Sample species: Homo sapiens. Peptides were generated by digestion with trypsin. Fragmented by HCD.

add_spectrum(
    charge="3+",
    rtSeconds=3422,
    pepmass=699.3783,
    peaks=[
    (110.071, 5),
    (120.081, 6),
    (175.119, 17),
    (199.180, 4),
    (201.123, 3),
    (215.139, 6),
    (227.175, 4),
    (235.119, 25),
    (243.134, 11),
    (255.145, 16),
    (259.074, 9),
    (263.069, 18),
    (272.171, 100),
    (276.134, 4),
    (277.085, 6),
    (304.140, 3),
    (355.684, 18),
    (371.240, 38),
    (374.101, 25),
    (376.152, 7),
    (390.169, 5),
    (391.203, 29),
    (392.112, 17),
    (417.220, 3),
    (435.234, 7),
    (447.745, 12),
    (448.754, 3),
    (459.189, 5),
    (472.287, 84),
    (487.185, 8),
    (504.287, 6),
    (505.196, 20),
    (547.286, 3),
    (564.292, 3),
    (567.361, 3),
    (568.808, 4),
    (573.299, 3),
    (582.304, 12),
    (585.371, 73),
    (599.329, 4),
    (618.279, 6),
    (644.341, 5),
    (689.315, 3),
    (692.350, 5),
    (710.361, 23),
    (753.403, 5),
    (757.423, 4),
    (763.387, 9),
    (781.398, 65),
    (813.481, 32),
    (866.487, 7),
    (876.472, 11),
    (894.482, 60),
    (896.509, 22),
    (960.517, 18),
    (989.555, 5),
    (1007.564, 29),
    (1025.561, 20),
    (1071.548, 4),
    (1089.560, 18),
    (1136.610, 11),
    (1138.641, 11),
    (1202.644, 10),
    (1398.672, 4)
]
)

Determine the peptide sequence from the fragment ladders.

The precursor at m/z 699.3783 with charge 3+ has a neutral mass of 2095.113 Da.

The y series is read from the C-terminus and starts from water plus a proton (19.018):
y1 175.119: +156.101 = R
y2 272.171: +97.052 = P
y3 371.240: +99.069 = V
y4 472.287: +101.047 = T
y5 585.371: +113.084 = L/I
y7 813.481: +228.110 = a mass that would fit D + L/I, or E + V, or M + P
y8 960.517: +147.036 = M(+15.99)
y9 1089.560: +129.043 = E
y10 1202.644: +113.084 = L/I
From the last y ion to the intact peptide (MH+): 893.48 = residues left unassigned

b series | from N-terminus | start H+ (1.007):
b2 235.119: +234.112 = a mass that would fit A + Y, or F + S, or H + P
b4 435.234: +200.115 = a mass that would fit L/I + S, or T + V
b5 582.304: +147.070 = F
b6 710.361: +128.057 = Q
b7 781.398: +71.037 = A
b8 894.482: +113.084 = L/I
b9 1007.564: +113.082 = L/I
b10 1136.610: +129.046 = E
b12 1398.672: +262.062 = a mass that would fit D + M(+15.99), or M + M

Across the two ladders, b 1398.672 to the complement of y 813.481: 115.03 = D
Across the two ladders, b 1398.672 to the complement of y 585.371: 113.08 = L/I

That gives [234.112][200.115]FQALLEM[Oxidation]DLLTVPR; these steps do not settle the rest. Read L as L or I.

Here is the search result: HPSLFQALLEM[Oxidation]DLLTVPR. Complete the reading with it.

The gap of 234.112 is HP, calculated 234.112.
The gap of 200.115 is SL, calculated 200.116.
Total: 2095.114 Da calculated, 2095.113 Da from the precursor.

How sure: 99%
Fragment annotation:
mz,ion
110.071,imm(H)
120.081,imm(F)
175.119,y1
199.180,internal-LL-CO
201.123,internal-SL
215.139,internal-LT
227.175,internal-LL
235.119,b2
243.134,internal-LE
255.145,y2-NH3
259.074,internal-EM[Oxidation]-H2O
263.069,internal-M[Oxidation]D
272.171,y2
276.134,internal-FQ
277.085,internal-EM[Oxidation]
304.140,b3-H2O
355.684,b6(2+)
371.240,y3
374.101,internal-EM[Oxidation]D-H2O
376.152,internal-M[Oxidation]DL
390.169,internal-LEM[Oxidation]
391.203,b7(2+)
392.112,internal-EM[Oxidation]D
417.220,b4-H2O
435.234,b4
447.745,b8(2+)
472.287,y4
504.287,b9(2+)
505.196,internal-LEM[Oxidation]D
564.292,b5-H2O
567.361,y5-H2O
568.808,b10(2+)
573.299,internal-PSLFQ
582.304,b5
585.371,y5
644.341,internal-PSLFQA
692.350,b6-H2O
710.361,b6
753.403,a7
763.387,b7-H2O
781.398,b7
813.481,y7
866.487,a8
876.472,b8-H2O
894.482,b8
960.517,y8
989.555,b9-H2O
1007.564,b9
1025.561,y9-CH4SO
1071.548,y9-H2O
1089.560,y9
1136.610,b10
1138.641,y10-CH4SO
1202.644,y10
1398.672,b12